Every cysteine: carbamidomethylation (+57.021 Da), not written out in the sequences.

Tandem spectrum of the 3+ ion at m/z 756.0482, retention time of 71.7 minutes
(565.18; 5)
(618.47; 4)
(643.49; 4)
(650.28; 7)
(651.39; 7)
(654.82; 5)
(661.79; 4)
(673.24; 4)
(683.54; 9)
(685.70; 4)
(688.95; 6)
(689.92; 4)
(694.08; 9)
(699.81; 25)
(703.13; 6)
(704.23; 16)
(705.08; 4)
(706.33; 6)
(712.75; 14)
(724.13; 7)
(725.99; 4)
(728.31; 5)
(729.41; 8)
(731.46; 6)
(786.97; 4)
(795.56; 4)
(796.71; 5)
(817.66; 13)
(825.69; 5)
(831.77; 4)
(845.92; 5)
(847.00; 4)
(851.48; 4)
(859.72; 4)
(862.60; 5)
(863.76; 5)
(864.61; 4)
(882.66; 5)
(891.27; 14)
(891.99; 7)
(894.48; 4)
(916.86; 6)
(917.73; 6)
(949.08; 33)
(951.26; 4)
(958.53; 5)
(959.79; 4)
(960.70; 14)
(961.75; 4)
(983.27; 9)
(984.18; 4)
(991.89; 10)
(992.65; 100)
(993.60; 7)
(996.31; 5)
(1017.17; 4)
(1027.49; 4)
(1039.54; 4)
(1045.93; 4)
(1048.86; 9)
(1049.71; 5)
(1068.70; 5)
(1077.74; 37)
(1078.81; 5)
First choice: unidentified
Neutral mass: 2265.123 Da

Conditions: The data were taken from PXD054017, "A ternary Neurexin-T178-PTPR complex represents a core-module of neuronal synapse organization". The study's record names Mus musculus and Rattus norvegicus. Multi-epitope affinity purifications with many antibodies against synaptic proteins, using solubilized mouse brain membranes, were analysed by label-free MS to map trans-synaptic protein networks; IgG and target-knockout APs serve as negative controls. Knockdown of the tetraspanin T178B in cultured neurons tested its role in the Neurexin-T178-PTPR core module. Conditions of this sample: material: brain membrane fraction; treatment: affinity purification with anti-NRX1-3; method: Orbitrap Elite, CID top10. Peptides were generated by digestion with trypsin. The experiment used CID for fragmentation. Fragment m/z values are accurate only to about 0.5.